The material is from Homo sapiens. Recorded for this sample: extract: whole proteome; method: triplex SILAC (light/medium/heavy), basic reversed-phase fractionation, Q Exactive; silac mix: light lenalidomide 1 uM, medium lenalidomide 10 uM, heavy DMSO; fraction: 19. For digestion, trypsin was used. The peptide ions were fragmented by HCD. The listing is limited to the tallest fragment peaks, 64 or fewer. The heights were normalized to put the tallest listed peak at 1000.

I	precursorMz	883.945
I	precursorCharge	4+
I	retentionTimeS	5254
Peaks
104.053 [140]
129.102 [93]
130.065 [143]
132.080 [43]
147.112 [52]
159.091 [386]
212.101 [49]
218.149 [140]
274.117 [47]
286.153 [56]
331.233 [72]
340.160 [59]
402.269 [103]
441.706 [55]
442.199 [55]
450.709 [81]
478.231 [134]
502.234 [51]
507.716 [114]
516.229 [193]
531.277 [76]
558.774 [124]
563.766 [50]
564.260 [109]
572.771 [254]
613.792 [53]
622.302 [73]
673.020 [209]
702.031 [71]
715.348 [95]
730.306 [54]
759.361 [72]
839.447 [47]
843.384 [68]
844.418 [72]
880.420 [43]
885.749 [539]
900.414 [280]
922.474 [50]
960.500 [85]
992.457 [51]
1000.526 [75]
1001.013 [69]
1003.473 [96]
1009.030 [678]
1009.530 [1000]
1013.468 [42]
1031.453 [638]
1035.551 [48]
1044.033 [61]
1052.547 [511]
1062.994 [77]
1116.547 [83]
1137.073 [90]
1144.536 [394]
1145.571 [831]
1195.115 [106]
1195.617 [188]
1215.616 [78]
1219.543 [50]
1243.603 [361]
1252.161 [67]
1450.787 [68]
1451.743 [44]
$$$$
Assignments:
147.112: y_1
218.149: y_2
331.233: y_3
402.269: y_4
922.474: y_8
1450.787: y_13
839.447: y_15++
960.500: y_17++
1009.030: y_18++
673.020: y_18+++
1052.547: y_19++
702.031: y_19+++
1145.571: y_20++
1195.115: y_21++
730.306: b_6
843.384: b_7
900.414: b_8
450.709: b_8++
1031.453: b_9
516.229: b_9++
1144.536: b_10
572.771: b_10++
1243.603: b_11
622.302: b_11++
715.348: b_12++
129.102: y_1-H2O
1000.526: y_18-NH3++
1044.033: y_19-NH3++
1137.073: y_20-NH3++
441.706: b_8-H2O++
442.199: b_8-NH3++
507.716: b_9-NH3++
563.766: b_10-H2O++
564.260: b_10-NH3++
613.792: b_11-NH3++
1116.547: a_10
212.101: int PN
274.117: int WS
286.153: int VW
340.160: int PNQ
104.053: Imm-M
159.091: Imm-W
1009.530: y_18++ isotope
1195.617: y_21++ isotope
Sequence: SQERDNLGMLVWSPNQNLSEAKLDEYIAIAK
Est. probability: 0.99
Modifications: none
Share of listed intensity explained: 81%
Backbone bonds with an ion: 16 of 30
Protein: REST corepressor 1 (RCOR1, Q9UKL0)
Taxon: Homo sapiens
Precursor neutral mass: 3531.751 Da